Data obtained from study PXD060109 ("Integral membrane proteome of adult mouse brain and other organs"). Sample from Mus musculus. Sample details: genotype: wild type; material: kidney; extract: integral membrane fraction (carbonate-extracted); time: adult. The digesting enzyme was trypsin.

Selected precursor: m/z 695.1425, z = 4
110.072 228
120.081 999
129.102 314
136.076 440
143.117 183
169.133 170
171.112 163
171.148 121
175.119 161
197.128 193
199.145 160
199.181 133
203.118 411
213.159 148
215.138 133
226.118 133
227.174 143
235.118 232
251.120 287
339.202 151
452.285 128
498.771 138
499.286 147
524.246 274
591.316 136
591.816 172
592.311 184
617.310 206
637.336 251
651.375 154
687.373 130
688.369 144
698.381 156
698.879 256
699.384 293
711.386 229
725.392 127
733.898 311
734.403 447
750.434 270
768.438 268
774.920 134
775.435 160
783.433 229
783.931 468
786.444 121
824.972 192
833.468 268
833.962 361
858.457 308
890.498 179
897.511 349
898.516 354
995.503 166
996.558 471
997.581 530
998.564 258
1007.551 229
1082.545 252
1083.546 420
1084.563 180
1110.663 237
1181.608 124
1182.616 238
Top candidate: FMPAGLIAGASLLMVAKVGISLLSSPHP
P(correct): 0.90
Modified residues: none; Precursor error: +0.9 ppm; Explained intensity: 26%; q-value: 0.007; Protein's organism: Mus musculus; Neutral mass: 2776.541 Da; Residues whose order the peaks leave open: F1-L6, I7-G9, A10-L12, M14-V18, G19-L22, S24-P28
What each peak is:
120.081	imm. F
858.457	b9
251.120	a2
524.246	y5
768.438	y15²⁺
637.336	y6
235.118	y2-H2O
1007.551	y10
783.433	b8-H2O
110.072	imm. H
617.310	b6
824.972	y16²⁺
339.202	internal PAGL
226.118	internal PAG
452.285	internal PAGLI
Looks chimeric with: VPIPTELFVIVVATIVSHFGQLHTR (4+), giving y1 175.119, b2 197.128, y6 711.386, b7 750.434, b8 897.511, y9 1082.545